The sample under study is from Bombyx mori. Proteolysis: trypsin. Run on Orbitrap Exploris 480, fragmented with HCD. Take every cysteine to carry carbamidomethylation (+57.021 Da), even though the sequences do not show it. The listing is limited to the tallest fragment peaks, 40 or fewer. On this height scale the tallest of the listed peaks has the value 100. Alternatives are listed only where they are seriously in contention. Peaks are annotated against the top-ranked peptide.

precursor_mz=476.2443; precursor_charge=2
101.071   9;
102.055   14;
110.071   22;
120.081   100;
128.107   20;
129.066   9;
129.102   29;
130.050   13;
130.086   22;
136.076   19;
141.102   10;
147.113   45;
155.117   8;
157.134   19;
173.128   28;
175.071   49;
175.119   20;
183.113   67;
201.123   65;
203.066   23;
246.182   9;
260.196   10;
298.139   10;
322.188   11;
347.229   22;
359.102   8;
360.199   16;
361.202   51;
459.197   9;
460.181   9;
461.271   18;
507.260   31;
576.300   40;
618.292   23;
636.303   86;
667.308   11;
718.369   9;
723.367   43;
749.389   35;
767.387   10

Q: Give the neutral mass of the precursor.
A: Multiplying (m/z − 1.00728) by 2 gives a neutral mass of 950.474 Da.

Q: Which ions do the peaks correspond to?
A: y1 = 147.113 | y2 = 246.182 | y3 = 347.229 | y4 = 461.271 | y5 = 576.300 | y6 = 723.367 | y1-H2O = 129.102 | y1-NH3 = 130.086 | a1 = 102.055 | a2 = 201.123 | imm F = 120.081

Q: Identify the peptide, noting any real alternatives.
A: EVFDNTVK, probability 99%

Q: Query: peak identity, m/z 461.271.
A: For m/z 461.271, the assignment is y4: the last 4 residues (NTVK), charge 1+.